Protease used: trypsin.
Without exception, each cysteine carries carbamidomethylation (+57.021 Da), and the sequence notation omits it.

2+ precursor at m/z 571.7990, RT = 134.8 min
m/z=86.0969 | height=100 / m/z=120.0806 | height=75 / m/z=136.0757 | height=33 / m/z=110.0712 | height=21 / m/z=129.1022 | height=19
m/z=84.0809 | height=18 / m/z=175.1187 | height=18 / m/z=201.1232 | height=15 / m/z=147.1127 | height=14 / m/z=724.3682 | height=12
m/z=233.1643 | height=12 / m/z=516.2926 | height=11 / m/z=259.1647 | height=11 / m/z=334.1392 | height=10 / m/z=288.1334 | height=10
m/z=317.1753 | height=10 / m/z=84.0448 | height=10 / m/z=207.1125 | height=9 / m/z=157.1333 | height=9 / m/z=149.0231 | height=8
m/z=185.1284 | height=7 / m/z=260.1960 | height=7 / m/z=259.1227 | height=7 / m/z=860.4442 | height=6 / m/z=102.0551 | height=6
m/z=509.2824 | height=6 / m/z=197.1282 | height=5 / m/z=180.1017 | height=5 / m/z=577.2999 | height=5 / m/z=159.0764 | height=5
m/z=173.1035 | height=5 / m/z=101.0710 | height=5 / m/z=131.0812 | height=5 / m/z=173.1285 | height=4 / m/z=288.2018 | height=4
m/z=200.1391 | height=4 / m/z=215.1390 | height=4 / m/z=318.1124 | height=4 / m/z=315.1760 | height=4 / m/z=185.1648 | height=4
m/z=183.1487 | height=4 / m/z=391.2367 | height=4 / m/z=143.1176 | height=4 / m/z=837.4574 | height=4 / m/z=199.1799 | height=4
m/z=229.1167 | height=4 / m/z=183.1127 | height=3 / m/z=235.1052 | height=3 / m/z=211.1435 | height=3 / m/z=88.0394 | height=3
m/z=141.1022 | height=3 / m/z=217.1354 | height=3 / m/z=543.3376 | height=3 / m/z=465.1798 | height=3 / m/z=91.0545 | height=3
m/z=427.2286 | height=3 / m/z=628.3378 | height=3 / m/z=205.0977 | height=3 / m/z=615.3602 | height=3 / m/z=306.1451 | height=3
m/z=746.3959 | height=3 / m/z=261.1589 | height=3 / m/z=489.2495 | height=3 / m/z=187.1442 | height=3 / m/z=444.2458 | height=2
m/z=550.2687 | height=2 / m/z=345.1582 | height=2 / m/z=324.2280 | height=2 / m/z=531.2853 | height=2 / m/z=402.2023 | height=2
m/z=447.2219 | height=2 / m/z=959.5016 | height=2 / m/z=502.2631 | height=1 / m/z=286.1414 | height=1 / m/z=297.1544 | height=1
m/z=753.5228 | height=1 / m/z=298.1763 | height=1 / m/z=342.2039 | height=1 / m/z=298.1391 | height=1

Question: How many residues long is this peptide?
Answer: Residue count: 10.

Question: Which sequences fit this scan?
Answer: ASFIFGEMLK
Est. probability: 99%
Competing matches: none in contention

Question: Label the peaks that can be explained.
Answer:
147.1127: y_1
260.1960: y_2
391.2367: y_3
577.2999: y_5
724.3682: y_6
837.4574: y_7
159.0764: b_2
306.1451: b_3
129.1022: y_1-H2O
288.1334: b_3-H2O
131.0812: a_2
318.1124: internal-GEM
334.1392: internal-FGE
447.2219: internal-IFGE
465.1798: internal-FGEM
84.0448: imm(E-H2O)
84.0809: imm(K-NH3)
86.0969: imm(L/I)
102.0551: imm(E)
120.0806: imm(F)